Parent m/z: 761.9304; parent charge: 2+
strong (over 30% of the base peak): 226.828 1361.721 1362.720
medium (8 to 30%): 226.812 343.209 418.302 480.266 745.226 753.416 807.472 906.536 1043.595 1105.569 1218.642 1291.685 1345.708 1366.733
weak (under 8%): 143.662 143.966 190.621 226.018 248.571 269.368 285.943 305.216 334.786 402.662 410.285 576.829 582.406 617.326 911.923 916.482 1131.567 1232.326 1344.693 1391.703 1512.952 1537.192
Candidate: [TMTpro]-LGFNAVHHPAR
ID confidence: high
Modified residues: a TMTpro tag on the N-terminus
Elemental formula: C63[13C]7H108N20[15N]2O16
Monoisotopic mass: 1521.8489 Da
Precursor mass error: -1.8 ppm
Measured neutral mass: 1521.846 Da
Residues whose order the peaks leave open: G2-A5, P9-R11
Peak labels:
- 343.209: y3
- 480.266: y4
- 617.326: y5
- 1105.569: y10
- 418.302: b1
- 807.472: b5
- 906.536: b6
- 1043.595: b7
- 753.416: precursor-NH3^2
- 305.216: cleaved tag

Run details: Digest: trypsin. These spectra were measured on Orbitrap Fusion Lumos.